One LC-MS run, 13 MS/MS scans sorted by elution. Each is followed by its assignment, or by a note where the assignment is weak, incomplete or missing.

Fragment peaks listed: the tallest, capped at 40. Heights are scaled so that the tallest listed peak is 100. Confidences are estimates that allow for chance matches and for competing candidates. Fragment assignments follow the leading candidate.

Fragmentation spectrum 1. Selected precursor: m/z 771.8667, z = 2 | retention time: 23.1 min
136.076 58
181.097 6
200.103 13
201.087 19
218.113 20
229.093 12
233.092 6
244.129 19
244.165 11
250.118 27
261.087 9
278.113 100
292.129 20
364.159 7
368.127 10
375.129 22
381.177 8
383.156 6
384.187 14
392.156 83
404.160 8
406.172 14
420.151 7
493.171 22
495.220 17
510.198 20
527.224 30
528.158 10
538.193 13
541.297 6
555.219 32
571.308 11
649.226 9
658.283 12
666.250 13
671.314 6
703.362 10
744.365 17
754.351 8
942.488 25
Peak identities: b2 (201.09) | y2-H2O (244.13) | b4-H2O (383.16) | y6 (703.36) | y9 (942.49)
Likeliest peptide: EAEAAEPAAPTKDDK
Match probability: 55%
Measured neutral mass: 1541.719 Da

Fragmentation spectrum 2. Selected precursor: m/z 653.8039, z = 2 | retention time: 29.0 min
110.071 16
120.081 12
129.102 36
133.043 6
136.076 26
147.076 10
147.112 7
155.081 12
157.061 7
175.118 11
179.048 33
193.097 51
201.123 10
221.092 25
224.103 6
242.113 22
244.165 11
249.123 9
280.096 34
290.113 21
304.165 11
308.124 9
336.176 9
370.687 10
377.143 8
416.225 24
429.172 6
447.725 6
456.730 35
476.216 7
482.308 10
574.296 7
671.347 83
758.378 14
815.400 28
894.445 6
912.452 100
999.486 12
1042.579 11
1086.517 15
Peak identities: immonium Y (136.08) | internal-PG (155.08) | y1 (175.12) | a2 (193.10) | b2 (221.09) | internal-SPG-H2O (224.10) | internal-SPG (242.11) | b3-H2O (290.11) | b3 (308.12) | y7 2+ (336.18) | y8-H2O 2+ (370.69) | b4-H2O (377.14) | y4 (416.23) | y10-H2O 2+ (447.73) | y10 2+ (456.73) | y6 (574.30) | y7 (671.35) | y8 (758.38) | y9 (815.40) | y10-H2O (894.45) | y10 (912.45) | y11 (999.49) | y12 (1086.52)
Likeliest peptide: GYSSPGSPGTPGSR
Match probability: 99%
Formula: C54H83N17O21
Precursor error: -1.3 ppm
Cleavages seen: 9 of 13
Measured neutral mass: 1305.593 Da

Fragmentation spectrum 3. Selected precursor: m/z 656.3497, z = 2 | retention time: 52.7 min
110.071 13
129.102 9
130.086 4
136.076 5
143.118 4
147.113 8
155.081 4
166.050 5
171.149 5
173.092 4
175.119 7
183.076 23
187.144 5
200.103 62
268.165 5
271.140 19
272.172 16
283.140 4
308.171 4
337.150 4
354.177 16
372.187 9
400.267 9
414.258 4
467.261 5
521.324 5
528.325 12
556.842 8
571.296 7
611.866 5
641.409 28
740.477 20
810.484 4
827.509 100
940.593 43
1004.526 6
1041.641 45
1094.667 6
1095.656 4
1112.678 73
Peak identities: immonium H (110.07) | y1-H2O (129.10) | y1-NH3 (130.09) | a2 (143.12) | y1 (147.11) | b3 (308.17) | y10 2+ (571.30) | y9 (1004.53)
Likeliest peptide: GLHENETLASLK
Match probability: 65%
Measured neutral mass: 1310.685 Da

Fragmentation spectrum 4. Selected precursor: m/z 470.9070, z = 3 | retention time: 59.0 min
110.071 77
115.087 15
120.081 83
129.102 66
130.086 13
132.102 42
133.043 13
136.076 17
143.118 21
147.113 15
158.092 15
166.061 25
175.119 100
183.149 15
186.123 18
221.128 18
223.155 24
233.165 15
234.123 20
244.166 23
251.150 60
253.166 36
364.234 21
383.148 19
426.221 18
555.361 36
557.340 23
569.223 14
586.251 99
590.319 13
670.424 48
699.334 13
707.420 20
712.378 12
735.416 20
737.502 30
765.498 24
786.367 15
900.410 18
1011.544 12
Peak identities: immonium H (110.07) | immonium F (120.08) | immonium C(cam) (133.04) | y1-NH3 (158.09) | y1 (175.12) | a2 (223.16) | b2 (251.15) | b3 (364.23) | y3 (426.22) | y4-NH3 (569.22) | y4 (586.25) | y5 (699.33) | b6 (712.38) | y6 (786.37) | y7 (900.41)
Likeliest peptide: LHLFNSIC(cam)NHR
Match probability: 99%
Formula: C61H95N21O16S
Precursor error: +0.4 ppm
Cleavages seen: 8 of 10
Measured neutral mass: 1409.699 Da

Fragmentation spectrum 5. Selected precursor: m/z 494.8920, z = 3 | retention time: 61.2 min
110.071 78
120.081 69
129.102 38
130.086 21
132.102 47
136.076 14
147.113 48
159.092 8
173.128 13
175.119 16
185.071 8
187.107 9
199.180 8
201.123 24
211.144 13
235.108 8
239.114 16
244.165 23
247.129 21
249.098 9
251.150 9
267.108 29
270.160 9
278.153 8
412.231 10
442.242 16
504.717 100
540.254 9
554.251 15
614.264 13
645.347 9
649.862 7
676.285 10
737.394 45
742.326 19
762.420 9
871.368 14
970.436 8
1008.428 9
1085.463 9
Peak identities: immonium H (110.07) | immonium F (120.08) | y1 (132.10) | a2 (239.11) | y2 (247.13) | b2-H2O (249.10) | b2 (267.11) | b8 2+ (504.72) | b9 2+ (554.25) | b11 2+ (676.29) | b8 (1008.43)
Likeliest peptide: HEAHRDFDVEDL
Match probability: 85%
Formula: C63H91N19O23
Precursor error: +0.4 ppm
Cleavages seen: 5 of 11
Measured neutral mass: 1481.654 Da

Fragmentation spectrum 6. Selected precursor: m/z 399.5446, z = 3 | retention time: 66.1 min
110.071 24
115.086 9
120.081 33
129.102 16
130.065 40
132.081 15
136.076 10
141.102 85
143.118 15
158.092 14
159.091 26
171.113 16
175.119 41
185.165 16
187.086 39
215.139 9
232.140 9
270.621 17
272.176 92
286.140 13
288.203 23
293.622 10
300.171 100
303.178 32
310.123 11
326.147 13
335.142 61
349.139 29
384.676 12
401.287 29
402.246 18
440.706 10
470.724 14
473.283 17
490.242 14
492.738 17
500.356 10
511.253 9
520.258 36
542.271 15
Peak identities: y1-NH3 (158.09) | y1 (175.12) | a2 (185.17) | y2 (288.20) | y3 (401.29) | y8 2+ (492.74) | y4 (500.36) | y9 2+ (542.27)
Likeliest peptide: IVTSEEVIIR with a calcium ion in place of two protons (+37.947 Da) (unlocalised)
Match probability: 90%
Measured neutral mass: 1195.612 Da

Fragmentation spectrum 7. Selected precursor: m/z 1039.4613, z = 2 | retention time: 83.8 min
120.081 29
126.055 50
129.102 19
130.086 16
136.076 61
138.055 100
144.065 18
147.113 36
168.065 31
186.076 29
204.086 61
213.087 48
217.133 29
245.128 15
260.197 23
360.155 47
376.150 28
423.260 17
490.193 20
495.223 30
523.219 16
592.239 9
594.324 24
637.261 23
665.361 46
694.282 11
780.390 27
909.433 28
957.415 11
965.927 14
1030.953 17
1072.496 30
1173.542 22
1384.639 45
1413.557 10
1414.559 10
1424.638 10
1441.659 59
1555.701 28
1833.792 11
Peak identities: immonium F (120.08) | y1-H2O (129.10) | y1-NH3 (130.09) | immonium Y (136.08) | y1 (147.11) | internal-PD (213.09) | a2 (217.13) | b2 (245.13) | y2 (260.20) | b3 (360.16) | internal-PDY (376.15) | y3 (423.26) | internal-PDYN (490.19) | a4 (495.22) | b4 (523.22) | y5 (594.32) | b5 (637.26) | y6 (665.36) | b6 (694.28) | y7 (780.39) | y8 (909.43) | y17-NH3 2+ (957.42) | y17 2+ (965.93) | prec-NH3 2+ (1030.95) | y9 (1072.50) | y10 (1173.54) | y12 (1384.64) | b12 (1413.56) | b12 M+1 (1414.56) | y13-NH3 (1424.64) | y13 (1441.66) | y14 (1555.70) | y16 (1833.79)
Likeliest peptide: FPDYNGPNTYEDAGNYIK
Match probability: 99%
Formula: C94H128N22O32
Precursor error: +0.7 ppm
Cleavages seen: 15 of 17
Measured neutral mass: 2076.908 Da

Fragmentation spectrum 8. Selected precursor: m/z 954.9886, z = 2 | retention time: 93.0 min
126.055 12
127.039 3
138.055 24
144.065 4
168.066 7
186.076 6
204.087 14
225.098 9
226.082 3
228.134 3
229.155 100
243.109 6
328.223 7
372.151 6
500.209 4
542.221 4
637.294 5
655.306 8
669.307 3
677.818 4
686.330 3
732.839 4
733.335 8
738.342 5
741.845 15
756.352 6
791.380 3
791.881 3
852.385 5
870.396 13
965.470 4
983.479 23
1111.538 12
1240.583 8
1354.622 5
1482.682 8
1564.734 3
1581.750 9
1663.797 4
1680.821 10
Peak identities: b2 (225.10) | internal-NI (228.13) | y2 (229.16) | internal-NQ (243.11) | y3 (328.22) | internal-QEN (372.15) | internal-QENQ (500.21) | b5 (542.22) | b6-H2O (637.29) | b6 (655.31) | b12-NH3 2+ (669.31) | b12 2+ (677.82) | b13-H2O 2+ (732.84) | b13-NH3 2+ (733.34) | b7-H2O (738.34) | b13 2+ (741.85) | b7 (756.35) | b14 2+ (791.38) | b14 2+ M+1 (791.88) | b8-H2O (852.39) | b8 (870.40) | b9-H2O (965.47) | b9 (983.48) | b10 (1111.54) | b11 (1240.58) | b12 (1354.62) | b13 (1482.68) | b14-NH3 (1564.73) | b14 (1581.75) | b15-NH3 (1663.80) | b15 (1680.82)
Likeliest peptide: SHTDTLTNIQENQVVPL
Match probability: 99%
Formula: C81H133N23O30
Precursor error: +2.0 ppm
Cleavages seen: 12 of 16
Measured neutral mass: 1907.963 Da

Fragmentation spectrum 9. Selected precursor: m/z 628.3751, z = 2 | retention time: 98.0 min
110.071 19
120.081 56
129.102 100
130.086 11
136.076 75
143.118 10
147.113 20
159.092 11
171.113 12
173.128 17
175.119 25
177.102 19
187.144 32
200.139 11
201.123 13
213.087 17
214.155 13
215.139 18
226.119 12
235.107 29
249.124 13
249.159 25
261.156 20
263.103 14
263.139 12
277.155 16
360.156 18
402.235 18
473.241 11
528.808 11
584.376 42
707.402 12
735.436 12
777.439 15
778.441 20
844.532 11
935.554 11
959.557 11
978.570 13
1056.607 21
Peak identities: immonium F (120.08) | y1-H2O (129.10) | y1-NH3 (130.09) | y1 (147.11) | b2 (200.14) | y2 (261.16) | internal-PDF (360.16) | internal-PDFL (473.24) | y9 2+ (528.81) | y5 (584.38) | y7 (844.53) | y8 (959.56) | b9-NH3 (978.57) | y9 (1056.61)
Likeliest peptide: KAPDFLPLLNK
Match probability: 99%
Formula: C60H98N14O15
Precursor error: +1.6 ppm
Cleavages seen: 6 of 10
Measured neutral mass: 1254.736 Da

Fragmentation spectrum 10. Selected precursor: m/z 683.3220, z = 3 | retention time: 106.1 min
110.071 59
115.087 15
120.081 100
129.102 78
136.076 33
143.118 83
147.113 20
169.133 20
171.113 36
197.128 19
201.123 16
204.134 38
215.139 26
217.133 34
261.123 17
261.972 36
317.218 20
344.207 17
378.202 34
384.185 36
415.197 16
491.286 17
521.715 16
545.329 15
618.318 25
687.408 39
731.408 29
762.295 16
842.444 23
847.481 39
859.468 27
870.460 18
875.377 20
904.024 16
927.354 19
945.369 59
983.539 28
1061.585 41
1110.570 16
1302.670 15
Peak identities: immonium H (110.07) | immonium F (120.08) | y1-H2O (129.10) | y1 (147.11) | y2 (204.13) | y3 (317.22) | internal-WDL (415.20) | b9 2+ (521.72) | y5 (545.33) | y6 (731.41) | y7-NH3 (842.44) | y7 (859.47) | b8-H2O (927.35) | b8 (945.37)
Likeliest peptide: (cam)-FGEEHSSNPFQWDLIGK
Match probability: 40%
Also possible: FGEEH(cam)SSNPFQWDLIGK (25%)
Positional isomers that this scan does not fully resolve.
Measured neutral mass: 2046.944 Da

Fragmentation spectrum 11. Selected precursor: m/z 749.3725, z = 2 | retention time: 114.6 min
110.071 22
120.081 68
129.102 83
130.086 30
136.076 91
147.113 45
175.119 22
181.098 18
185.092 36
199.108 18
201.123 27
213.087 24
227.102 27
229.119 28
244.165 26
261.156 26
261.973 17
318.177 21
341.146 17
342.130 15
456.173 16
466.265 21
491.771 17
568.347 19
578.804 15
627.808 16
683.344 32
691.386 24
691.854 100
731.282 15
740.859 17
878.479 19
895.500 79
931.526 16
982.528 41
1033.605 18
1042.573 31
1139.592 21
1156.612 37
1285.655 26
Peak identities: none
Likeliest peptide: unassigned
Measured neutral mass: 1496.730 Da

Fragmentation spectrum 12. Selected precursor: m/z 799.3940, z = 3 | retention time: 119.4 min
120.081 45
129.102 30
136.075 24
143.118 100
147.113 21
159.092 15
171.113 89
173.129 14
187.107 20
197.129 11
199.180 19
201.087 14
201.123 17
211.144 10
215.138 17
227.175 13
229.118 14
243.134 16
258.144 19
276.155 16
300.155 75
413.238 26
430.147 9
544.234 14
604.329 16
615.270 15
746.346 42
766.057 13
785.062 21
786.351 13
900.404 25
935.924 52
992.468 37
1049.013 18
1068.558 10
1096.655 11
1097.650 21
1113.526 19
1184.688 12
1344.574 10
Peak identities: y1-H2O (129.10) | a2 (143.12) | y1 (147.11) | b2 (171.11) | internal-SL-CO (173.13) | internal-LL-CO (199.18) | internal-SL (201.12) | internal-EL-CO (215.14) | internal-LL (227.18) | internal-VE (229.12) | internal-EL (243.13) | y2-H2O (258.14) | y2 (276.16) | b3 (300.16) | b4 (413.24) | y5 (604.33) | y13 2+ (786.35) | y15 2+ (900.40) | y16 2+ (935.92) | y17 2+ (992.47) | y18 2+ (1049.01) | y19 2+ (1113.53) | y11 (1344.57)
Likeliest peptide: AVELLADIVQNC(cam)SLEDSQIEK plus a sodium ion in place of a proton (+21.982 Da), site not determined
Match probability: 90%
Measured neutral mass: 2395.160 Da

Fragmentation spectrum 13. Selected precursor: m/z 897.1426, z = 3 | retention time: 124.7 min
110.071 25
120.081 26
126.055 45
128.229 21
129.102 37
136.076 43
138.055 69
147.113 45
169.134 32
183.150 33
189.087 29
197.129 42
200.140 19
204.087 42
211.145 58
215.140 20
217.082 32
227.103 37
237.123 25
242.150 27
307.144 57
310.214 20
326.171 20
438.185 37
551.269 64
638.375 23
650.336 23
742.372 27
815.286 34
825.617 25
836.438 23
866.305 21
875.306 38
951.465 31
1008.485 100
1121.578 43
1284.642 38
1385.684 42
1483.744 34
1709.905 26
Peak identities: y1-H2O (129.10) | immonium Y (136.08) | y1 (147.11) | a2 (169.13) | internal-PL-CO (183.15) | b2 (197.13) | internal-PL (211.15) | internal-IT (215.14) | internal-PE (227.10) | y2 (307.14) | b3 (326.17) | y3 (438.19) | y4 (551.27) | y5 (650.34) | y7 (836.44) | y8 (951.47) | y9 (1008.49) | y10 (1121.58) | y11 (1284.64) | y12 (1385.68)
Likeliest peptide: VPEINGQNKPLITYLGDSVVLMC(cam)K as its M+1 isotope
Match probability: 98%
Formula: C119H198N30O36S2
Cleavages seen: 13 of 23
Measured neutral mass: 2688.406 Da (M+1 peak)

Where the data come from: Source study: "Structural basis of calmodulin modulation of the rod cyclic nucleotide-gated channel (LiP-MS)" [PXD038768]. Species of origin: Bos taurus. Sample conditions: material: rod outer segment membranes. enzyme=trypsin. Fragment spectra were generated by HCD and measured on Orbitrap Exploris 480.